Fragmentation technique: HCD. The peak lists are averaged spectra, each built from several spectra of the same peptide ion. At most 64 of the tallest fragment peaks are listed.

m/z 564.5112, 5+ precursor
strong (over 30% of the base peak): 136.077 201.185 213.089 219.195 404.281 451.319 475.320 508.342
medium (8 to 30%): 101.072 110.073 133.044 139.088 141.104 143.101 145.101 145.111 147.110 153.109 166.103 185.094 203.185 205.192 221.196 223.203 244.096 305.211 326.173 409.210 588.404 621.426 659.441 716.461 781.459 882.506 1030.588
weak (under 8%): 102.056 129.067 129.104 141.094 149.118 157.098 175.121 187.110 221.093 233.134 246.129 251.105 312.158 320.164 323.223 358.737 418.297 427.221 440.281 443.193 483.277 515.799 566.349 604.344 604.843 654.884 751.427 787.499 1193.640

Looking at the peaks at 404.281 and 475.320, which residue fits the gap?
The spacing comes out at 71.039. That corresponds to alanine (A), residue mass 71.037.

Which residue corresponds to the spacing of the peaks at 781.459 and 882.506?
Subtraction gives 101.047, which matches the residue mass of threonine (T) (101.048).

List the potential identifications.
- [iTRAQ8plex]-VALAGAQDYYGVVPDLTC[Carbamidomethyl]LGK[iTRAQ8plex] - firm

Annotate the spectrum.
imm(Q) (101.07), internal AG (129.07), internal GV-28 (129.10), imm(C(cam)) (133.04), imm(Y) (136.08), internal GV (157.10), internal PD-28 (185.09), internal PD (213.09), internal YG (221.09), internal QD (244.10), whole tag (305.21), internal VPD (312.16), internal YGV (320.16), internal PDL (326.17), b1 (404.28), internal PDLT (427.22), y1 (451.32), b2 (475.32), y2 (508.34), b3 (588.40), y8^2 (604.34), y8^2 isotope (604.84), y3 (621.43), b4 (659.44), b5 (716.46), y4 (781.46), b6 (787.50), y5 (882.51), b8 (1030.59), b9 (1193.64)

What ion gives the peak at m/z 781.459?
Assignment for m/z 781.459: y4, i.e. the last 4 residues (CLGK), charge 1+.